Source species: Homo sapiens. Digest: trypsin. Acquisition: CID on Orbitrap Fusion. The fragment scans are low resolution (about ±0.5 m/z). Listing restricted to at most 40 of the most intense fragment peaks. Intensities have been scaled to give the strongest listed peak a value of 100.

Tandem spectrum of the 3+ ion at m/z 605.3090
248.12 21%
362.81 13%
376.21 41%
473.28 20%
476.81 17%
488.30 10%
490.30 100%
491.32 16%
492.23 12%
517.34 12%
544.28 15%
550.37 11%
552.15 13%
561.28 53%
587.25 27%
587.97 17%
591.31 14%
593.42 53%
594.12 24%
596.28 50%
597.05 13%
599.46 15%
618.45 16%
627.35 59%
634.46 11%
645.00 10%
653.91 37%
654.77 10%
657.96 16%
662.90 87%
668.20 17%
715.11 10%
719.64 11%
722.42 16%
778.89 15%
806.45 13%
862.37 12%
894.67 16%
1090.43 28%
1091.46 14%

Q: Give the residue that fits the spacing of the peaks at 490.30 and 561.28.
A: The step is 70.98; alanine (A) has residue mass 71.04 and matches it.

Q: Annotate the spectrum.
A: 362.81 y4++, 376.21 y1, 473.28 y2-NH3, 476.81 y6++, 488.30 b8++, 490.30 y2, 491.32 y2 isotope, 544.28 y3-NH3, 550.37 y7++, 561.28 y3, 596.28 b5-H2O, 599.46 p-H2O+++, 618.45 b10-H2O++, 627.35 b10++, 653.91 b11-H2O++, 657.96 y9++, 662.90 b11++, 715.11 b6, 719.64 b12++, 722.42 y10++, 778.89 y11++, 862.37 b7, 1090.43 b9, 1091.46 b9 isotope

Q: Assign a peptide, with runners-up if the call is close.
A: EQLENTFLDYANK[TMT6plex], probability 0.99

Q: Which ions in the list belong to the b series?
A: b6, b7, b8, b9, b10, b11 and b12.

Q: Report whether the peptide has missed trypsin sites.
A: Count: 0.